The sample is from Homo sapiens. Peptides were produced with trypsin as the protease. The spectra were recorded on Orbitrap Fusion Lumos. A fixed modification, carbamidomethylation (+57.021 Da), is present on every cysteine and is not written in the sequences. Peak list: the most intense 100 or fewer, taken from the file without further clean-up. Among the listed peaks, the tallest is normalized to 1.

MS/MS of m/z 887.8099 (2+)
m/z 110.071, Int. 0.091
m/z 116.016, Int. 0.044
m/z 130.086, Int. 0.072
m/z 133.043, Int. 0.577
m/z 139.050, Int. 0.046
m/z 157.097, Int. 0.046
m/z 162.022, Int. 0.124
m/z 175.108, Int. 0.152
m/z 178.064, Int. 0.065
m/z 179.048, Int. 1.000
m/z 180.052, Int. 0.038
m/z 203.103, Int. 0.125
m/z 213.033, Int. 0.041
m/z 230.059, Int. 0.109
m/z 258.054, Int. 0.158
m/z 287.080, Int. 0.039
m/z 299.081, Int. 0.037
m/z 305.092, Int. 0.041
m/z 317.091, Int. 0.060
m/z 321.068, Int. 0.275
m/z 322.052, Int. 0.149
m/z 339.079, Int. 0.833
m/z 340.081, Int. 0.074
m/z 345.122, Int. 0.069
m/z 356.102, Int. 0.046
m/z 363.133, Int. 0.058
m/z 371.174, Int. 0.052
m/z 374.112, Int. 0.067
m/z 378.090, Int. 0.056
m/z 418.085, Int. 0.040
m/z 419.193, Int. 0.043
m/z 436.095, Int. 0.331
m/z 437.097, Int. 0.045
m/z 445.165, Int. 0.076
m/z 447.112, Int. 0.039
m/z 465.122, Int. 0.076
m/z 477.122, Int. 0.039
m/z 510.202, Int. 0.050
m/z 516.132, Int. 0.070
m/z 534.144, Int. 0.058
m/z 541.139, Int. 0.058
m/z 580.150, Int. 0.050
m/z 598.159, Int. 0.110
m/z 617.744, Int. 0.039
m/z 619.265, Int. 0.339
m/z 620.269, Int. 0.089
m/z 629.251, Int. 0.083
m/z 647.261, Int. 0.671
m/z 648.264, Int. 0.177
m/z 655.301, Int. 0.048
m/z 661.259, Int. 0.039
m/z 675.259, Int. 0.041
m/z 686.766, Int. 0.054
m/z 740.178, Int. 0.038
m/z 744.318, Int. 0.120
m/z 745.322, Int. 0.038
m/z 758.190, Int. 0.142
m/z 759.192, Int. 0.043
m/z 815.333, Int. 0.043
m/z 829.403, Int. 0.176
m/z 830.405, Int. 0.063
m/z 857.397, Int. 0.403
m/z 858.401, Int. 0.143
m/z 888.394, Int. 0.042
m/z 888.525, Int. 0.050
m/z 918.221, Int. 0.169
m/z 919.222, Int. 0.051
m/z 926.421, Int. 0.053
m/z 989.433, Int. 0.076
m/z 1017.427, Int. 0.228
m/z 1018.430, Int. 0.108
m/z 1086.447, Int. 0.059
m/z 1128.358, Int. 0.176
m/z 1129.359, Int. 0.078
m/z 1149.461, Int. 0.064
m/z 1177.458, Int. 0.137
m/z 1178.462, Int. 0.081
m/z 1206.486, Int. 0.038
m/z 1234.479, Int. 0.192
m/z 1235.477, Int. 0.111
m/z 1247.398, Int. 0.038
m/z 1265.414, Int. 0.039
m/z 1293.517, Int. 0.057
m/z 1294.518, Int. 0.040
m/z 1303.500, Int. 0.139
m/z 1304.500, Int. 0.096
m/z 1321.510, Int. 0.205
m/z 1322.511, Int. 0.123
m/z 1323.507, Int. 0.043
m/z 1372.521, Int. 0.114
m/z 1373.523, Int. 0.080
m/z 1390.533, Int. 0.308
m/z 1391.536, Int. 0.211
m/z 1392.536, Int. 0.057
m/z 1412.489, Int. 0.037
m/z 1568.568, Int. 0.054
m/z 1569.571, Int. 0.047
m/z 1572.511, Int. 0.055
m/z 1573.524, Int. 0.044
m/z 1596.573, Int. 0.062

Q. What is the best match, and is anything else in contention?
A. TTCFHPICCGSS(fo)CC
Certainty: 90%

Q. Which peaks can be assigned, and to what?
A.
179.048 y(1)
339.079 y(2)
647.261 b(5)
133.043 immonium C(cam)
857.397 b(7)
619.265 a(5)
436.095 y(3)-H2O
321.068 y(2)-H2O
1017.427 b(8)
1321.510 b(11)
1234.479 b(10)
648.264 b(5)+i
1128.358 y(9)
829.403 a(7)
918.221 y(7)
175.108 a(2)
858.401 b(7)+i
758.190 y(6)
1303.500 b(11)-H2O
1177.458 b(9)
203.103 b(2)
1322.511 b(11)+i
744.318 b(6)
1235.477 b(10)+i
598.159 y(5)
1018.430 b(8)+i
1304.500 b(11)-H2O+i
110.071 immonium H
620.269 a(5)+i
629.251 b(5)-H2O
1178.462 b(9)+i
1129.359 y(9)+i
989.433 a(8)
445.165 internal CFH
465.122 internal CCGS
340.081 y(2)+i
345.122 b(3)-H2O
1149.461 a(9)
830.405 a(7)+i
1596.573 b(13)
363.133 b(3)
541.139 y(4)
1293.517 a(11)
378.090 internal CCG
1572.511 y(12)
1568.568 a(13)
371.174 internal PIC
919.222 y(7)+i
580.150 y(5)-H2O
510.202 b(4)
1569.571 a(13)+i
437.097 y(3)-H2O+i
1573.524 y(12)+i
1323.507 b(11)+2i
759.192 y(6)+i
305.092 internal CGS
675.259 internal PICCGS
1294.518 a(11)+i
287.080 internal CGS-H2O
1265.414 y(10)
617.744 b(10)²⁺
661.259 b(11)²⁺
1206.486 a(10)
180.052 y(1)+i
740.178 y(6)-H2O
1247.398 y(10)-H2O
745.322 b(6)+i
1412.489 y(11)

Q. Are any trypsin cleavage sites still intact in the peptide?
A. None were missed.

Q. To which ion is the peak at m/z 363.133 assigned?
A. The ion observed at m/z 363.133 is b(3). It represents the first 3 residues (TTC), charge 1+.

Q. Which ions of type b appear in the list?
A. b2, b3, b4, b5, b6, b7, b8, b9, b10, b11 and b13.